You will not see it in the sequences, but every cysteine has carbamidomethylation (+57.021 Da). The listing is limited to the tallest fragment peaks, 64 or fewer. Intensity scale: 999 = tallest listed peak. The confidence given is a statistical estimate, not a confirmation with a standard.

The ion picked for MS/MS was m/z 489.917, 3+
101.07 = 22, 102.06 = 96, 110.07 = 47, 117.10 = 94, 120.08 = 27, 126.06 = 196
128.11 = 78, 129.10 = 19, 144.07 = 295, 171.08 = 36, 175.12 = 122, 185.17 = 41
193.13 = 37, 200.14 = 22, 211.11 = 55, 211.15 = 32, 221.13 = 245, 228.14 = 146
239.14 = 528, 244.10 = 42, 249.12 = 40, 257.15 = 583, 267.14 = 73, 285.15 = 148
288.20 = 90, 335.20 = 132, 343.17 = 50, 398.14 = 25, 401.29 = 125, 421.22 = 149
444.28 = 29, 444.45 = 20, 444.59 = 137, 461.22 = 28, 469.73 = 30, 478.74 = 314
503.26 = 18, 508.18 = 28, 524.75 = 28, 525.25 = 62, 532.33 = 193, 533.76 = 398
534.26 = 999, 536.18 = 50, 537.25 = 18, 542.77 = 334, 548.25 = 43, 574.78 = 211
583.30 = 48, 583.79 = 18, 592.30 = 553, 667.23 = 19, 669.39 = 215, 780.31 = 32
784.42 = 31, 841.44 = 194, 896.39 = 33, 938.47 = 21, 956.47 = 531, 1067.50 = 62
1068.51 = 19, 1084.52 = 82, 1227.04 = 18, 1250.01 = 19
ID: [+42.0106]-EIVQDGDHMIIR (confidence 99%)
Modifications: acetylation on the N-terminus
Molecular formula: C62H102N18O21S
Calculated monoisotopic mass: 1466.7188 Da
Share of listed intensity explained: 73%
Bond coverage: 10 of 11
Source protein: Retinol-binding protein 1 (RBP1, P09455)
Protein positions: 42-53
Protein's organism: Homo sapiens
Neutral mass: 1466.729 Da
Order not shown by the fragments: E1-I2
Peak annotations:
- Imm-Q, 101.07
- Imm-E, 102.06
- Imm-H, 110.07
- a(1), 144.07
- y(1), 175.12
- int VQ-CO, 200.14
- int VQ, 228.14
- int QD, 244.10
- a(2), 257.15
- b(2)-H2O, 267.14
- b(2), 285.15
- y(2), 288.20
- y(5)²⁺, 335.20
- int VQD, 343.17
- y(3), 401.29
- y(7)²⁺, 421.22
- y(8)-H2O²⁺, 469.73
- y(8)²⁺, 478.74
- y(4), 532.33
- y(9)-H2O²⁺, 533.76
- y(9)-NH3²⁺, 534.26
- y(9)²⁺, 542.77
- y(10)-H2O²⁺, 583.30
- y(10)-NH3²⁺, 583.79
- y(10)²⁺, 592.30
- y(5), 669.39
- y(6), 784.42
- y(7), 841.44
- y(8), 956.47
- y(9)-NH3, 1067.50
- y(9), 1084.52

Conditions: Taxonomy: Homo sapiens. Cleavage enzyme: trypsin. Fragmentation by HCD.